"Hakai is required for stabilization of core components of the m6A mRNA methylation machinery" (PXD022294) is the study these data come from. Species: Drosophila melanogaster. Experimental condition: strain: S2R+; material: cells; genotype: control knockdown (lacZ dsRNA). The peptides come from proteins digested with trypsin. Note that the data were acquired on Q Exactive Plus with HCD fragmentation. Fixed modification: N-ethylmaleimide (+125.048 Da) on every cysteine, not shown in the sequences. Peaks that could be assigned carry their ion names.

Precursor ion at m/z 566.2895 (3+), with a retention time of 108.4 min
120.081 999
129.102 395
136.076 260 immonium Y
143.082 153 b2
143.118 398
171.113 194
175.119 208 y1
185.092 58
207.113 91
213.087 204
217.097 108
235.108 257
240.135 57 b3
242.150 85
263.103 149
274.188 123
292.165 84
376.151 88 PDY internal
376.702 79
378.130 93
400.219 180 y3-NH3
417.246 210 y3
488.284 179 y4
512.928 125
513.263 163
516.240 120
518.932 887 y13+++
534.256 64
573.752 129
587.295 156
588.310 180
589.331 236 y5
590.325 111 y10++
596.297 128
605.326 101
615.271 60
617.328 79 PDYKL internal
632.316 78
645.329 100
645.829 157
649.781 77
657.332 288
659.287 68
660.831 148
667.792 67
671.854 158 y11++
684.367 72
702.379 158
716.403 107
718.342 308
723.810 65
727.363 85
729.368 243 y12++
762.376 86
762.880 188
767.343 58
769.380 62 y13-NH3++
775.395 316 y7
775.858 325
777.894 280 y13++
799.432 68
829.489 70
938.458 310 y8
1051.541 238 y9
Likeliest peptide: AAPDYKLYGETAIER
Probability correct: 99%
Calculated monoisotopic mass: 1695.8468 Da
Protein: Bifunctional glutamate/proline--tRNA ligase (GluProRS, P28668)
Position in protein: 63-77
Precursor neutral mass: 1695.847 Da
Probable co-eluting peptide: FDDFNDDLKANEVR (3+, m/z 566.60): 263.103 b2; 274.188 y2; 378.130 b3; 588.310 y5; 716.403 y6; 829.489 y7